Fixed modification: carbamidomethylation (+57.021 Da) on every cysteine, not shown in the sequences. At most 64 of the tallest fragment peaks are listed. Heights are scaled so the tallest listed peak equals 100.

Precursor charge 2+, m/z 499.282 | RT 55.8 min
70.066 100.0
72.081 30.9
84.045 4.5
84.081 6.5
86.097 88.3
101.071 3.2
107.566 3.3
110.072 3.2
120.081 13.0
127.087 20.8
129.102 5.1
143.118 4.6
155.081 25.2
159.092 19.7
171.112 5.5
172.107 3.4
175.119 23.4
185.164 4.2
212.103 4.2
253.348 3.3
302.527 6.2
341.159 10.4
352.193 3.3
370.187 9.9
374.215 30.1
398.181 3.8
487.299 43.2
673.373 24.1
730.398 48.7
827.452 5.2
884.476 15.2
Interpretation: LGPGWLAQR
P(correct): 99%
Chemical formula: C46H72N14O11 | Explained intensity: 84% | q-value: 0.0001 | Observed mass: 996.549 Da | Order taken from the database: A7-Q8
Peaks accounted for: 175.119 [y1], 374.215 [y3], 487.299 [y4], 673.373 [y5], 730.398 [y6], 827.452 [y7], 884.476 [y8], 171.112 [b2], 143.118 [a2], 127.087 [int GP-28], 155.081 [int GP], 212.103 [int GPG], 341.159 [int PGW], 398.181 [int GPGW], 70.066 [imm P], 84.045 [imm Q-17], 86.097 [imm L/I], 101.071 [imm Q], 159.092 [imm W]

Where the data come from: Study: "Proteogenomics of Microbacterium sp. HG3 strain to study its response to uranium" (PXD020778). The material is from Microbacterium sp. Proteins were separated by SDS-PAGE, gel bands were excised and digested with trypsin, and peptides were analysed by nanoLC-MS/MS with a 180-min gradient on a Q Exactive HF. Cleavage enzyme: trypsin. Run on Q Exactive HF.